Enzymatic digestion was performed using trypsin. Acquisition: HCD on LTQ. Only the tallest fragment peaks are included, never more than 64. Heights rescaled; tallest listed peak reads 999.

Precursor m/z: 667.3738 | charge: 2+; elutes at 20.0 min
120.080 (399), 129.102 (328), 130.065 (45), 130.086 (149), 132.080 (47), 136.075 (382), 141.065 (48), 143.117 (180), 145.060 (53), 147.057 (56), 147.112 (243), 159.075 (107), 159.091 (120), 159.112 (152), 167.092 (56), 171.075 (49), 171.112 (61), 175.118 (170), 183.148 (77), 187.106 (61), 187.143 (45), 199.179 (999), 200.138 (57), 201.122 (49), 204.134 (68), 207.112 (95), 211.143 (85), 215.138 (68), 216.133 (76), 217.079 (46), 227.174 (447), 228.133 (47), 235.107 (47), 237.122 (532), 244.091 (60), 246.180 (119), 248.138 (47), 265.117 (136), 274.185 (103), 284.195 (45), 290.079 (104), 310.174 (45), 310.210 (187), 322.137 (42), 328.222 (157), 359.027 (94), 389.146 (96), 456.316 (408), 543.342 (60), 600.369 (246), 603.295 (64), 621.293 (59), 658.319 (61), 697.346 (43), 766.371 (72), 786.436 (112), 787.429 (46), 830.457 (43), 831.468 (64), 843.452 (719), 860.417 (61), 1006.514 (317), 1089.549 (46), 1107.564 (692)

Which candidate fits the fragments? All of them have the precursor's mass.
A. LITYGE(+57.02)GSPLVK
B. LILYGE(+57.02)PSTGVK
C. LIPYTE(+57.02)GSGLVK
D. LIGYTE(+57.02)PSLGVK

Option A. The number of matched b and y ions is 11 for A, 5 for B, 4 for C and 7 for D.

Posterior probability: 0.90
Explained peaks: 199.179 [a2], 843.452 [y8], 1107.564 [y10], 237.122 [internal TY-CO], 227.174 [b2], 456.316 [y4], 136.075 [immonium Y], 129.102 [y1-H2O], 1006.514 [y9], 600.369 [y6], 147.112 [y1], 310.210 [b3-H2O], 328.222 [b3], 130.086 [y1-NH3], 265.117 [internal TY], 246.180 [y2], 786.436 [y7], 211.143 [internal PL], 183.148 [internal PL-CO], 215.138 [internal IT], 860.417 [b8-H2O], 244.091 [internal GE(+57.02)], 543.342 [y5], 145.060 [internal GS], 1089.549 [y10-H2O], 187.143 [internal IT-CO], 322.137 [internal TYG]